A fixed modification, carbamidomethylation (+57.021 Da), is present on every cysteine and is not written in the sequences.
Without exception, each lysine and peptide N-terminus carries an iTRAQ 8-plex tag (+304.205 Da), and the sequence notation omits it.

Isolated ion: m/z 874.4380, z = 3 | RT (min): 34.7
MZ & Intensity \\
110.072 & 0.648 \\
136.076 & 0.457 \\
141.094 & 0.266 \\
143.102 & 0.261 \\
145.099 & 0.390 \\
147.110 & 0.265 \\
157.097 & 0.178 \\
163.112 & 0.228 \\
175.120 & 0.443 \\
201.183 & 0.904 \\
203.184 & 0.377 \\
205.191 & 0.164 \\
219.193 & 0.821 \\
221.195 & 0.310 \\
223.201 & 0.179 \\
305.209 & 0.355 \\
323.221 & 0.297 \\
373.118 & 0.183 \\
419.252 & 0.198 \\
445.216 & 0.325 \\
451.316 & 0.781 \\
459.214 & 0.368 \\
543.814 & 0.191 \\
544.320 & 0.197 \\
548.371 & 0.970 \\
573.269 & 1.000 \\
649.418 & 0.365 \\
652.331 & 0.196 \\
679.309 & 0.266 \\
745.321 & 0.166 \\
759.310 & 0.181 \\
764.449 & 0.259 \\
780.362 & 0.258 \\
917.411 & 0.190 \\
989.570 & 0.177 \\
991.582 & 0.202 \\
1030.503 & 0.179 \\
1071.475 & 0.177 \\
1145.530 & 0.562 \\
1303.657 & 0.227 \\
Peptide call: NCNSHLDPDCLNLDTPK (confidence 99%)
Modifications: only the fixed ones | Theoretical neutral mass: 2620.2835 Da | Precursor mass error: +3.3 ppm | Bond coverage: 10 of 16 | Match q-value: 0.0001 | Source protein: Uncharacterized protein (C7M84_000313, A0A423TWU9)
Fragment assignments: 110.072 immonium H, 373.118 PDC internal, 419.252 b1, 451.316 y1, 459.214 b5^2, 544.320 y7-NH3^2, 548.371 y2, 573.269 b7^2, 649.418 y3, 679.309 b9^2, 764.449 y4, 780.362 b4, 917.411 b5, 1030.503 b6, 1145.530 b7

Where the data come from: The specimen is from Penaeus vannamei. Shrimp (Penaeus vannamei) were injected with dsRNA against interferon regulatory factor (PvIRF) or control EGFP dsRNA, then infected with white spot syndrome virus 12 h later. Hepatopancreas was collected 12 h after infection, pooled into three subgroups per group, and profiled by iTRAQ quantitative proteomics. Sample details: material: hepatopancreas; treatment: white spot syndrome virus infection; time: 12 h post infection. The protease used was trypsin. Instrument used: Q Exactive HF.